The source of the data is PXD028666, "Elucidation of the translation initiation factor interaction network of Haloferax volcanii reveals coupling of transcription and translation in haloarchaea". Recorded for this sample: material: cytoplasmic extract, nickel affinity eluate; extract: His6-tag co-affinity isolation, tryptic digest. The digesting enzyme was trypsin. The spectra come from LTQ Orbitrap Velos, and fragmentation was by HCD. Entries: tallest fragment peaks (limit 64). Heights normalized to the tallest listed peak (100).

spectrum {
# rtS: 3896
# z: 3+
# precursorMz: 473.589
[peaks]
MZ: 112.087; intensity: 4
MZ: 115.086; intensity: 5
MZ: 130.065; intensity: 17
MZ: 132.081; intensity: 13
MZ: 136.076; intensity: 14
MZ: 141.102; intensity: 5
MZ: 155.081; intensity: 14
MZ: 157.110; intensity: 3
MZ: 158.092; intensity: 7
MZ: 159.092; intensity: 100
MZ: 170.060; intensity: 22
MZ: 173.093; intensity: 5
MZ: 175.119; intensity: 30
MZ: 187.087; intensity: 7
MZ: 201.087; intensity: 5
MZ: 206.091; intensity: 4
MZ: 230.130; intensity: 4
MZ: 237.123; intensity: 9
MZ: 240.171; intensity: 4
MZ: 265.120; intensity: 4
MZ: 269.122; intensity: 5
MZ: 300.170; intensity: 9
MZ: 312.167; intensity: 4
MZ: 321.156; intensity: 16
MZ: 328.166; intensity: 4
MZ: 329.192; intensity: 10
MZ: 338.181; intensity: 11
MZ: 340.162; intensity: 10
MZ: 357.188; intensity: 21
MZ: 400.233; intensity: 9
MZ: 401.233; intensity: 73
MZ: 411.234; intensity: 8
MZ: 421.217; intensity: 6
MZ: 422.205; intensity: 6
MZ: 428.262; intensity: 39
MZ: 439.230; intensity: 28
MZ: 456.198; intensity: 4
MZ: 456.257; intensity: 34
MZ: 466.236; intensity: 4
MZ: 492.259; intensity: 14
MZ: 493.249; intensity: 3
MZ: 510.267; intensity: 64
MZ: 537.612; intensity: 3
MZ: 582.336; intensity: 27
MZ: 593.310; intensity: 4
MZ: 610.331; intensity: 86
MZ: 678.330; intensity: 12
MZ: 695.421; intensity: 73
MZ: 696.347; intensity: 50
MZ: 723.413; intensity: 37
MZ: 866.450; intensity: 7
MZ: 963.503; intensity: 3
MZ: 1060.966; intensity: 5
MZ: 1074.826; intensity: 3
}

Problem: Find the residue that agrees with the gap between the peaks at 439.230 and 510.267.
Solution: The gap amounts to 71.037; the matching residue is alanine (A) at residue mass 71.037.

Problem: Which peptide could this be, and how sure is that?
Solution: {"REAVPGLWATYR": "almost certain, 99%"}

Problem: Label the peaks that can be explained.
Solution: 112.087 = immonium R-NH3, 136.076 = immonium Y, 155.081 = internal-PG, 157.110 = y1-H2O+, 158.092 = y1-NH3+, 159.092 = immonium W, 173.093 = internal-AT, 175.119 = y1+, 201.087 = internal-EA, 237.123 = internal-TY-CO, 265.120 = internal-TY, 269.122 = b2-NH3+, 300.170 = internal-LW, 321.156 = y2-NH3+, 329.192 = a3+, 338.181 = y2+, 340.162 = b3-NH3+, 357.188 = b3+, 421.217 = y3-H2O+, 422.205 = y3-NH3+, 428.262 = a4+, 439.230 = y3+, 456.257 = b4+, 492.259 = y4-H2O+, 510.267 = y4+, 582.336 = a6+, 610.331 = b6+, 678.330 = y5-H2O+, 695.421 = a7+, 696.347 = y5+, 723.413 = b7+, 866.450 = y7+, 963.503 = y8+

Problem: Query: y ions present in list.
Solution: y1, y2, y3, y4, y5, y7 and y8.

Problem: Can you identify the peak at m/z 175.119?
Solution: It is y1+ at m/z 175.119: the last residue (R), charge 1+.

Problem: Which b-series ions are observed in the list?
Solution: b3, b4, b6 and b7.

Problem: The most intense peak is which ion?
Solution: The ion at m/z 159.092 is immonium W, corresponding to the immonium ion of tryptophan.